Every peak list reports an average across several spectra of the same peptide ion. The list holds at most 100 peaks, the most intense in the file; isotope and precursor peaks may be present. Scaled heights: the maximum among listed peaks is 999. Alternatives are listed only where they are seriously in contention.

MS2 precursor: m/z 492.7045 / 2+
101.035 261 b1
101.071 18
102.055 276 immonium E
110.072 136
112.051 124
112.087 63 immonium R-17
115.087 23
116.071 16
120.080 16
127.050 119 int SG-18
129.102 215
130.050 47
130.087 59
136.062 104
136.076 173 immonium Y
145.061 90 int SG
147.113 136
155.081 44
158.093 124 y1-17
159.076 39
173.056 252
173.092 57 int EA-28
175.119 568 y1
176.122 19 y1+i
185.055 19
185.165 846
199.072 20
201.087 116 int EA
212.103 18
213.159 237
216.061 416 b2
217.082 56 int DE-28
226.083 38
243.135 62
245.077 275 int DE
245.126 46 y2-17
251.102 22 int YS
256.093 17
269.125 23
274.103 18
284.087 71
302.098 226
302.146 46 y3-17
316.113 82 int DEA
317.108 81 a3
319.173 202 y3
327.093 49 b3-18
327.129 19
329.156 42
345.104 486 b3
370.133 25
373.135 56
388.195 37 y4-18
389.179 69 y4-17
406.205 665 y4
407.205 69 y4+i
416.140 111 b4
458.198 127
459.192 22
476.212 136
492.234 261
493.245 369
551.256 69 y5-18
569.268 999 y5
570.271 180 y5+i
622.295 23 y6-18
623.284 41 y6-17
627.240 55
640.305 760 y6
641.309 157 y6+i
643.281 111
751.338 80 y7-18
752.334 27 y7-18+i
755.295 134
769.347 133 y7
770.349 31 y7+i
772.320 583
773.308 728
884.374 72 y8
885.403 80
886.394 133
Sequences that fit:
- [Carbamyl]-GDEAYSGSR, 0.99
Calculated mass: 983.3945 Da; Matched intensity: 56%; Protein's organism: Escherichia coli; Residues whose order the peaks leave open: G7-S8

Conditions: The sample derives from Escherichia coli. How were the ions fragmented? By HCD.